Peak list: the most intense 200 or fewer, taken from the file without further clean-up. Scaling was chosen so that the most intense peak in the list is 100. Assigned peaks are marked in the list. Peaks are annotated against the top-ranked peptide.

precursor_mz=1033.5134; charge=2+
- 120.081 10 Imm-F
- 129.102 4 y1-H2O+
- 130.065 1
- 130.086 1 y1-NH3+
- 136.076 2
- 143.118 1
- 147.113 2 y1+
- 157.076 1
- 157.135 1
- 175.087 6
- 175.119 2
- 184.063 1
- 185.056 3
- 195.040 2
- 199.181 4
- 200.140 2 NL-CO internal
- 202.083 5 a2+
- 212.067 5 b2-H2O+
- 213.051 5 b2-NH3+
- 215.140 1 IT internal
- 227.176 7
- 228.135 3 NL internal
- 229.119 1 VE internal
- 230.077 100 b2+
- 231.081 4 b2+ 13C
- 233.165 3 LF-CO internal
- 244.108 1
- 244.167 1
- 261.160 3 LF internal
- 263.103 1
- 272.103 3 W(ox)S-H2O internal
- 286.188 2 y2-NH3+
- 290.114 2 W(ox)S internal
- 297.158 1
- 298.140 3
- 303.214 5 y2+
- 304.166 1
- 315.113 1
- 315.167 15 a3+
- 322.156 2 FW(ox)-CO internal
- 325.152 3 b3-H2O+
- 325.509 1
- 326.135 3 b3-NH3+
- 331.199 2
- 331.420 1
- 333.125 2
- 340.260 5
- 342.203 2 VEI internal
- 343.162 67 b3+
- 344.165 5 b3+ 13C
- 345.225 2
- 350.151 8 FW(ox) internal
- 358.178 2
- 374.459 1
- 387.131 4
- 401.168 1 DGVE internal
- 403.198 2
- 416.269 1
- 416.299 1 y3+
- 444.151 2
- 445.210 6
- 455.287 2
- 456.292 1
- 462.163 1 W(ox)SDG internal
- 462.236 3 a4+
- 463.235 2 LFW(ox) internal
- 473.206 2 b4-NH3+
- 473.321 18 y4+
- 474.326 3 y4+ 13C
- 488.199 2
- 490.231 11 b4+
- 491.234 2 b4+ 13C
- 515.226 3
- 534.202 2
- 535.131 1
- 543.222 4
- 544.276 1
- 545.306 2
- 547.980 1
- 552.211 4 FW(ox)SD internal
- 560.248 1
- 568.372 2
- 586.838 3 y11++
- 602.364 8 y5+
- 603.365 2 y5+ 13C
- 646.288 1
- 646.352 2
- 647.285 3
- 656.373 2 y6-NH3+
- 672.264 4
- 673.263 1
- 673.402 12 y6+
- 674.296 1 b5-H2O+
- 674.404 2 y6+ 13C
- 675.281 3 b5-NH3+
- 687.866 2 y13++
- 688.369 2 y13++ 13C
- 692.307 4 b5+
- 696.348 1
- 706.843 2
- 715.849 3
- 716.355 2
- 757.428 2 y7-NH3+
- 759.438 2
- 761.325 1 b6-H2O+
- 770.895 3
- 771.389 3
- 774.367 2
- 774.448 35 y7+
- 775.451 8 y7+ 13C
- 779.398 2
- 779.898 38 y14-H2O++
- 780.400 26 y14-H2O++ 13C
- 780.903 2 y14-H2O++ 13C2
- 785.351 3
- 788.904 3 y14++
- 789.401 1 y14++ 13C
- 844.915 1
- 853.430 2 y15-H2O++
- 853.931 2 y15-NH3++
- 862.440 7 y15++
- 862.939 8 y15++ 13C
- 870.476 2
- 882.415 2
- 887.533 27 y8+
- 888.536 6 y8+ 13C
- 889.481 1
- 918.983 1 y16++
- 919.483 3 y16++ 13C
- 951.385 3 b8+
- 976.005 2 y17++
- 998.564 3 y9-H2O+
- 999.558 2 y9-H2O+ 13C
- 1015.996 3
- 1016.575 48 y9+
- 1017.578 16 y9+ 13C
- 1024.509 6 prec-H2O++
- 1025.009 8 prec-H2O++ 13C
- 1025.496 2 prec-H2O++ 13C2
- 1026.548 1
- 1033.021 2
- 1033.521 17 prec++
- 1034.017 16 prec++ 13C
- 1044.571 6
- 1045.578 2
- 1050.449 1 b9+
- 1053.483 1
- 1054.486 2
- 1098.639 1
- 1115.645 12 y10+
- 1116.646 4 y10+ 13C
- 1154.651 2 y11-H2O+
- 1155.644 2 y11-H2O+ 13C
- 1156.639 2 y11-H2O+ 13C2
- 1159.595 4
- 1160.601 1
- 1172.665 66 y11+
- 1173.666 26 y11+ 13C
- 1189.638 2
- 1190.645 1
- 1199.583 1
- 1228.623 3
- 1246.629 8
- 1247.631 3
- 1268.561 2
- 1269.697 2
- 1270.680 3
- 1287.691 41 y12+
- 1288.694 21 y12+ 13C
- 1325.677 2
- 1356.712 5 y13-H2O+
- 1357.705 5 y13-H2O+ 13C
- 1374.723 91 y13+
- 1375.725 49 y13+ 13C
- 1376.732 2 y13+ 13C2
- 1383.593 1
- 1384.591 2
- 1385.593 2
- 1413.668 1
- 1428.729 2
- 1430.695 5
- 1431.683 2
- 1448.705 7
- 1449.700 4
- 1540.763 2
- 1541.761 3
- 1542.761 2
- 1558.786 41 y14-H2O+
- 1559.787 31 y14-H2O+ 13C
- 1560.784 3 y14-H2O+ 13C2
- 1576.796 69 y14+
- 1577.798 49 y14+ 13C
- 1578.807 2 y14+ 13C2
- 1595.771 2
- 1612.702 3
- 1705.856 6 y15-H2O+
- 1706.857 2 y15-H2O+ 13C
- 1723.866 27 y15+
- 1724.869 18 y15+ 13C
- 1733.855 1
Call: DNLFW(ox)SDGVEITAEGIRK
Assignment confidence: 0.99
Calculated monoisotopic mass: 2065.0116 Da
Explained intensity: 84%
Measured neutral mass: 2065.012 Da
Order not shown by the fragments: none

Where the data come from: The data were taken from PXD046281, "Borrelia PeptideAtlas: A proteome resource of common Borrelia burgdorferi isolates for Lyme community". Species: Borreliella burgdorferi. Recorded for this sample: run type: fraction series; strain: B31-5A4; extract: total proteome, high pH reversed-phase fractionation; fraction: fraction 2.